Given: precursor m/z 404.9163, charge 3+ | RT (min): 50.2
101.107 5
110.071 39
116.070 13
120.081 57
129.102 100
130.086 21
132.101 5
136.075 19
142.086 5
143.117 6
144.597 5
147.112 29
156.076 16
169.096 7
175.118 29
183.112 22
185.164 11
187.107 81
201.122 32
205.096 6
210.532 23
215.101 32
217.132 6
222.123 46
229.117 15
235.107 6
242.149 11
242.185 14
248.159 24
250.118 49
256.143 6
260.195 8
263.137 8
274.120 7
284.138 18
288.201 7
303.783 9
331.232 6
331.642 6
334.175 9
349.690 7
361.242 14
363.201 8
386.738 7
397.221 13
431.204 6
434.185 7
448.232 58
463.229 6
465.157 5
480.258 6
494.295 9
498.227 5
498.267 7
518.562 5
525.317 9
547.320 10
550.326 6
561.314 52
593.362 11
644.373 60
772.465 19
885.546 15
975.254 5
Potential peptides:
- LDVLKPWITK	99%
Elemental formula: C59H97N13O14 | Mass error: -0.6 ppm | Share of listed intensity explained: 34% | Protein match: Serine/arginine repetitive matrix protein 1 (LOC116302289, A0A6P8IKF5) | Residues: 46-55
Explained peaks: y1-H2O 129.102; y5 644.373; a2 201.122; y1 147.112; y2 248.159; y1-NH3 130.086; y6 772.465; y7 885.546; b2 229.117; y3 361.242; y2-NH3^2+ 116.070; int. PWI 397.221; y4 547.320; int. LKPW 525.317; int. PWIT 498.267; y6^2+ 386.738; y9^2+ 550.326; imm(K) 101.107

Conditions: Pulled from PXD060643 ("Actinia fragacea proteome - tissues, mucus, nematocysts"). Sample species: Actinia fragacea. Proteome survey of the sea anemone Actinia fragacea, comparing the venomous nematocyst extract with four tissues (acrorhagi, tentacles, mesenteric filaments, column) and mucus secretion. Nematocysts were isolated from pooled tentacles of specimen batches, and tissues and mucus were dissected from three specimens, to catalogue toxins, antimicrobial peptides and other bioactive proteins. Proteolysis: trypsin. The instrument in this experiment was Q Exactive HF; ions were fragmented by HCD.